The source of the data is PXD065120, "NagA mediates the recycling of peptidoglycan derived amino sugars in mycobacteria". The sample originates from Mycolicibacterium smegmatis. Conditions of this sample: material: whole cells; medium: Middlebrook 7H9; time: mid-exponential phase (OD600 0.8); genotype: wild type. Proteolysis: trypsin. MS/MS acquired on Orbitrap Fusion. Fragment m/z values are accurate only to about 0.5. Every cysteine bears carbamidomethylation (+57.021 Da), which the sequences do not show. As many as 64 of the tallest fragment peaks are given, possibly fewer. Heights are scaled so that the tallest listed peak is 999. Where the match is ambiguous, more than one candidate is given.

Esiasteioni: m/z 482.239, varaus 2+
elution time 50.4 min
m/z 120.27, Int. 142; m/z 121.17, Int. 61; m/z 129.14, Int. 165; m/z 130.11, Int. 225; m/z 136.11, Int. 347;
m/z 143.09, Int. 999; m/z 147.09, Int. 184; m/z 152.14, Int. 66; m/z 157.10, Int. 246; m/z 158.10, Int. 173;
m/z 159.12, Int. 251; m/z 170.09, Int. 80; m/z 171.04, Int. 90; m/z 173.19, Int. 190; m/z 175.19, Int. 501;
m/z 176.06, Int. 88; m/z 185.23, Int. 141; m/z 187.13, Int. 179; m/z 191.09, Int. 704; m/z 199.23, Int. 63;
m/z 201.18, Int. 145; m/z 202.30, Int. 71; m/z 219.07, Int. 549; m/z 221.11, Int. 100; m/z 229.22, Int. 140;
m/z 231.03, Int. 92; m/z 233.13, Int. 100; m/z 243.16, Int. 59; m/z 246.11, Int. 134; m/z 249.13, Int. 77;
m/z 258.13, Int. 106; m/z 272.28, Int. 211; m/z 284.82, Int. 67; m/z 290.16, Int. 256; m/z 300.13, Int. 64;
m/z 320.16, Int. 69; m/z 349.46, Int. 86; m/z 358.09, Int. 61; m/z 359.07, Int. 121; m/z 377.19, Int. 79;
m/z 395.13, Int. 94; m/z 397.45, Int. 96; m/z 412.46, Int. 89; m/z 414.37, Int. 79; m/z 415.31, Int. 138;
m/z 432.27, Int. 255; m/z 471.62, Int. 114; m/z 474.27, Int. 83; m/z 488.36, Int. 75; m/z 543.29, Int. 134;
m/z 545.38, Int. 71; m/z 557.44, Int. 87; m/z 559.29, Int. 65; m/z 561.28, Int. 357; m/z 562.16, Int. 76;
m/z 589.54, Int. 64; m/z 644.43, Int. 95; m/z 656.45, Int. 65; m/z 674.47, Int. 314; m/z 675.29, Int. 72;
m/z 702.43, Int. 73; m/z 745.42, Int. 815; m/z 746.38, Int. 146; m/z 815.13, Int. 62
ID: SMAIEWAR
P(correct): 99%
Formula: C42H66N12O12S
Calculated mass: 962.4644 Da
Share of listed intensity explained: 48%
Bond coverage: 6 of 7
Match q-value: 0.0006
Species: Mycolicibacterium smegmatis
Measured neutral mass: 962.463 Da
Order taken from the database: S1-M2
Fragment assignments: y1-H2O 157.10, W immonium 159.12, y1 175.19, a2 191.09, b2-H2O 201.18, b2 219.07, y2 246.11, y4-H2O 2+ or b3-H2O 272.28, b3 290.16, y3 432.27, y4-H2O 543.29, y4 561.28, y4 13C 562.16, y5-H2O 656.45, y5 674.47, y5 13C 675.29, y6 745.42, y6 13C 746.38